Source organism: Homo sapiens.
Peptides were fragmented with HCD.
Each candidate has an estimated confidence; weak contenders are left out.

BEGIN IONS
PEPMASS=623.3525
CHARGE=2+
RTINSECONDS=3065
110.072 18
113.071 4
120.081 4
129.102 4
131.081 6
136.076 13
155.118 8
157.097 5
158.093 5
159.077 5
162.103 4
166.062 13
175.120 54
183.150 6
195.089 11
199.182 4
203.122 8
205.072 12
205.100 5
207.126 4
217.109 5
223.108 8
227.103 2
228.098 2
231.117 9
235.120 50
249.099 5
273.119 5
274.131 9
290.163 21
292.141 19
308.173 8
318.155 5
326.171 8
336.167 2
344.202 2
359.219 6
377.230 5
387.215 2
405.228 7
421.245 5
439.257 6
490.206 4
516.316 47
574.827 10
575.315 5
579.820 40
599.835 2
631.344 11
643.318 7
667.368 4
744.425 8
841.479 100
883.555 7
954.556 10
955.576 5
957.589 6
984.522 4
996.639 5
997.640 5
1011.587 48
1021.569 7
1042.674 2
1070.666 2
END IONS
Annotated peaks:
- y1, 175.120
- y4, 516.316
- y5, 631.344
- y6, 744.425
- y7, 841.479
- y7^2, 421.245
- y9, 1011.587
- y10^2, 574.827
- b2, 235.120
- b3, 292.141
- b4, 405.228
- y1-17, 158.093
- y2-17, 273.119
- b2-18, 217.109
- b3-18, 274.131
- b4-18, 387.215
- a2, 207.126
- a4, 377.230
- internal HG, 195.089
- internal HGI, 308.173
- internal PID, 326.171
- internal IPID, 439.257
- internal PIDLLD, 667.368
- imm. H, 110.072
Best match: PHGIPIDLLDR [0.50] or PHGIPLDLLDR [0.50]
The I/L forms fit the peaks equally well.